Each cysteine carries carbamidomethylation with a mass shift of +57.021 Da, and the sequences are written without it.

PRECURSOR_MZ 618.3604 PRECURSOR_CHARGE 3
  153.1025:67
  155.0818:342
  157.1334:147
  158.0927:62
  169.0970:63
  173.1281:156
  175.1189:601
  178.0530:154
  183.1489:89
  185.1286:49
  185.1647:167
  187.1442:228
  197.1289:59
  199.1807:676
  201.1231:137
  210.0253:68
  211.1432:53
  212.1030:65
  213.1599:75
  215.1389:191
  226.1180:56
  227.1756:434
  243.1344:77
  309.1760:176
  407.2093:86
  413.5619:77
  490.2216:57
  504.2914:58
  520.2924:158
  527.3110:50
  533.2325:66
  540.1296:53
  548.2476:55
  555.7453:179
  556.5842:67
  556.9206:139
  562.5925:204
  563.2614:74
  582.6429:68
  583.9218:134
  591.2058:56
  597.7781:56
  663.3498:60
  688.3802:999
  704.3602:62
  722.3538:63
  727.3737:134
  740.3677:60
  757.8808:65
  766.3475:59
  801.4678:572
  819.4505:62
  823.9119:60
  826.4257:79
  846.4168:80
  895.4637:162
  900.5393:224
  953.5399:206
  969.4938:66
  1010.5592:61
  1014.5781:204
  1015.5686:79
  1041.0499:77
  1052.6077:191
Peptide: LLIEQNKNVIAPLMTR
Confidence: 99%
Other candidates: nothing close
Error: -0.6 ppm
Precursor neutral mass: 1852.059 Da
Residues whose order the peaks leave open: I3-K7, M14-T15
Identified fragments: 157.1334 int. IA-CO; 158.0927 y1-NH3; 169.0970 int. AP; 175.1189 y1; 183.1489 int. PL-CO; 185.1286 int. IA; 185.1647 int. VI-CO; 199.1807 a2; 211.1432 int. PL; 213.1599 int. VI; 215.1389 int. IE-CO; 227.1756 b2; 243.1344 int. IE; 309.1760 y5++; 407.2093 y3; 520.2924 y4; 688.3802 y6; 801.4678 y7; 900.5393 y8; 953.5399 b8; 1014.5781 y9; 1052.6077 b9

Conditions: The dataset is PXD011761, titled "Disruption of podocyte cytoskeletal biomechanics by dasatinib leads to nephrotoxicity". Species sampled: Mus musculus. Digestion protease: trypsin. Acquisition was done on Q Exactive.